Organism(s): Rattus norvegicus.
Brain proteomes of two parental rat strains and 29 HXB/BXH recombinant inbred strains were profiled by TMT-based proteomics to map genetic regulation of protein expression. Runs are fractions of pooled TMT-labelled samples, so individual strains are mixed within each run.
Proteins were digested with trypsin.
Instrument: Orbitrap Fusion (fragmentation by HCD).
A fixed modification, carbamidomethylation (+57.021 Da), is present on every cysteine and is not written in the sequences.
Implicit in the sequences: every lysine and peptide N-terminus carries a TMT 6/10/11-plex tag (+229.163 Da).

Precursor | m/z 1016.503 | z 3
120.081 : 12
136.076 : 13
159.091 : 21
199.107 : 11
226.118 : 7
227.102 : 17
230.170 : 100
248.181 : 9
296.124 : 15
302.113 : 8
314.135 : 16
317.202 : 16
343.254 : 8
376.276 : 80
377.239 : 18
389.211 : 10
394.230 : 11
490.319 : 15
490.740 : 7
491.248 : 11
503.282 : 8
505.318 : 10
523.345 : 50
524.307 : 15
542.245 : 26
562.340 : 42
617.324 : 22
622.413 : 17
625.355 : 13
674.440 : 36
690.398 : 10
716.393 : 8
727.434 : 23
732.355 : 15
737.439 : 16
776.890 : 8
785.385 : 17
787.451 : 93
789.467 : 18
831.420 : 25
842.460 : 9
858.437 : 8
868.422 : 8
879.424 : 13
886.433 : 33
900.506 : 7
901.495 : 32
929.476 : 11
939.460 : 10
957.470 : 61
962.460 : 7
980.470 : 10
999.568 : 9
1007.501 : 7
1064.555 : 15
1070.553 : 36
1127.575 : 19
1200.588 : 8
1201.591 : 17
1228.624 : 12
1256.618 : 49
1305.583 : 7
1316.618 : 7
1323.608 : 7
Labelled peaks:
376.28	y1 +K
505.32	y2 +E
562.34	y3 +G
690.40	y4 +Q
787.45	y5 +P
394.23	y5++
901.50	y6 +N
1064.56	y7 +Y
377.24	b1 +F
524.31	b2 +F
625.36	b3 +T
785.39	b4 +C
886.43	b5 +T
957.47	b6 +A
1070.55	b7 +I
1127.58	b8 +G
1256.62	b9 +E
980.47	y15-H2O++
868.42	b5-H2O
939.46	b6-H2O
858.44	a5
929.48	a6
1228.62	a9
199.11	internal EP-CO
226.12	internal PQ
227.10	internal EP
296.12	internal PES-H2O
302.11	internal DW
314.14	internal PES
542.25	internal PESID
120.08	imm F
136.08	imm Y
159.09	imm W
230.17	cleaved tag
Likeliest peptide: FFTCTAIGEPESIDWYNPQGEK - 99%
Modified residues: only the fixed ones
Chemical formula: C133[13C]8H205N29[15N]2O42S
Intensity explained: 67%
Backbone bonds with an ion: 16 of 21
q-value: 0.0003
Protein: Neural cell adhesion molecule 2 (Ncam2, Q6RKB3)
Position in protein: 39-60
Species: Rattus norvegicus